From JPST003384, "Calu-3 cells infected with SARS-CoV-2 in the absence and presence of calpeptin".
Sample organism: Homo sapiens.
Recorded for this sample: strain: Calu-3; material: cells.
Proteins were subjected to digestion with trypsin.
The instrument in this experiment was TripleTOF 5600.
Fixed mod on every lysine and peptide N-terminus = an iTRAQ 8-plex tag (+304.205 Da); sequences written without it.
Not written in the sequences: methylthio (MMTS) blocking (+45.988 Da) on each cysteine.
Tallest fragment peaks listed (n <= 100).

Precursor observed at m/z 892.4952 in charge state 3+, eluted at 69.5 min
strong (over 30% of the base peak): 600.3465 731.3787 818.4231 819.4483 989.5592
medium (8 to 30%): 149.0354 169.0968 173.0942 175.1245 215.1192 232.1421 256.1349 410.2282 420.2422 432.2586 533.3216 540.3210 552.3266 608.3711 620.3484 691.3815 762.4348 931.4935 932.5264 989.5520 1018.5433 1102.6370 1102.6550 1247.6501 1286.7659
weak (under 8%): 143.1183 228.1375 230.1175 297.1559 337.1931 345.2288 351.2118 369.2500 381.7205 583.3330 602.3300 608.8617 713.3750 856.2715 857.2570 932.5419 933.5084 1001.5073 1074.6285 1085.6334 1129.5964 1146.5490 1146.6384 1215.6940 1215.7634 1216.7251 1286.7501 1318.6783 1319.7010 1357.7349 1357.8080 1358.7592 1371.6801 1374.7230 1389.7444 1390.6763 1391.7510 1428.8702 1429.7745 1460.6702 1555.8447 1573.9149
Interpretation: DLSAAGIGLLAAATQSLSMPASLGR
Assignment confidence: firm, 99%
Formula: C108[13C]7H199N32[15N]O37S; Mass error: +0.3 ppm; Backbone bonds with an ion: 20 of 24; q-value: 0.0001; From protein: Matrin-3 (MATR3, P43243); Residues: 20-44; Measured neutral mass: 2674.464 Da
Peak assignments: y(6) = 600.3465, b(8) = 989.5592, y(8) = 818.4231, b(6) = 819.4483, y(7) = 731.3787, b(9) = 1102.6370, y(10) = 1018.5433, y(12) = 1247.6501, y(2) = 232.1421, b(5) = 762.4348, y(9) = 931.4935, b(1) = 420.2422, b(11) = 1286.7659, b(4) = 691.3815, int(AT) = 173.0942, int(PA) = 169.0968, y(4) = 432.2586, b(3) = 620.3484, b(2) = 533.3216, y(3) = 345.2288, b(7) = 932.5419, y(7)-H2O = 713.3750, int(LLAA) = 369.2500, y(13) = 1318.6783, y(14)-H2O = 1371.6801, y(10)-NH3 = 1001.5073, b(12) = 1357.8080, y(16)-H2O = 1555.8447